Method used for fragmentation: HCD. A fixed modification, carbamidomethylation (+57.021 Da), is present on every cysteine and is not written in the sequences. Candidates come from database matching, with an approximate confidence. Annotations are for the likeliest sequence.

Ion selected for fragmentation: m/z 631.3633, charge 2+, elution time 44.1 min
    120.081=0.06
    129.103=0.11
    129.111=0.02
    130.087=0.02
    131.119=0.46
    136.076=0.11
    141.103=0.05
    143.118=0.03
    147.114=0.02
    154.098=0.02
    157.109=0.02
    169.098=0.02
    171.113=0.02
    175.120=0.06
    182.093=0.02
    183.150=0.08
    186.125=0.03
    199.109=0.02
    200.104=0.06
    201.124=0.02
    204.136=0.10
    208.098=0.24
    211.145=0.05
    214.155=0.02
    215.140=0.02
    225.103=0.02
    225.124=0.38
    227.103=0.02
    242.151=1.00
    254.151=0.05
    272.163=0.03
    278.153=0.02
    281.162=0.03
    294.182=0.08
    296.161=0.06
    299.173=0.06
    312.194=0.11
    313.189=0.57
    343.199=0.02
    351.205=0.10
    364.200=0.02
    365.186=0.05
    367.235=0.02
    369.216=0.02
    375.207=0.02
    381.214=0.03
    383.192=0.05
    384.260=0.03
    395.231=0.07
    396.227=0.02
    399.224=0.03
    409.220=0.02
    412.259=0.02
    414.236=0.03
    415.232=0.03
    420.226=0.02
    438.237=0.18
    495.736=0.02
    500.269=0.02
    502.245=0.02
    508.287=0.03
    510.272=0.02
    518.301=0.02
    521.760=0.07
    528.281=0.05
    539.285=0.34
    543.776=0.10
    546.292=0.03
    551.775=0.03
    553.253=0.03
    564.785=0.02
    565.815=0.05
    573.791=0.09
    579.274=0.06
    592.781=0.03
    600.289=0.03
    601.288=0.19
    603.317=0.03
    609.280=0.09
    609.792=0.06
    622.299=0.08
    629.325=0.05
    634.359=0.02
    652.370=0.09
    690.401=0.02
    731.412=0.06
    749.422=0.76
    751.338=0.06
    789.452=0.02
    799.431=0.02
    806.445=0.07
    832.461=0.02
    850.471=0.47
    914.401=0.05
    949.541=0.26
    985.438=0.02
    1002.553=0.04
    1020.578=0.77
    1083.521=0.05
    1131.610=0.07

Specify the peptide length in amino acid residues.
Number of residues: 12.

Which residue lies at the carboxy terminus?
K (lysine).

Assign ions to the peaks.
y1 +K 147.114
y2 +G 204.136
y3 +F 351.205
y4 +S 438.237
y5 +T 539.285
y6 +I 652.370
y7 +P 749.422
y8 +T 850.471
y9 +V 949.541
y10 +A 1020.578
b2 +LQ 242.151
b3 +A 313.189
b4 +V 412.259
y1-H2O 129.103
y1-NH3 130.087
y2-H2O 186.125
y4-H2O 420.226
y6-H2O 634.359
y7-H2O 731.412
y8-H2O 832.461
y11-NH3 1131.610
y11-H2O(2+) 565.815
b2-NH3 225.124
b3-NH3 296.161
b4-NH3 395.231
a2 214.155
a4 384.260
int(AV-CO) 143.118
int(AV) 171.113
int(PI-CO) 183.150
int(TP) 199.109
int(QA) 200.104
int(VT) 201.124
int(PI) 211.145
int(IT) 215.140
int(AVT-H2O) 254.151
int(AVT) 272.163
int(TPI-H2O) 294.182
int(QAV) 299.173
int(TPI) 312.194
int(AVTP) 369.216
int(PITS) 399.224
int(PITSF) 546.292
int(PITSFG) 603.317
immonium F 120.081

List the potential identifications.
{"LQAVTPITSFGK": "secure, 99%"}

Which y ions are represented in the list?
y1, y2, y3, y4, y5, y6, y7, y8, y9 and y10.

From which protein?
DCC-interacting protein 13-beta (APPL2, Q8NEU8), residues 395 to 406.

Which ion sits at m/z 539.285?
m/z 539.285, ion y5, the last 5 residues (TSFGK), charge 1+.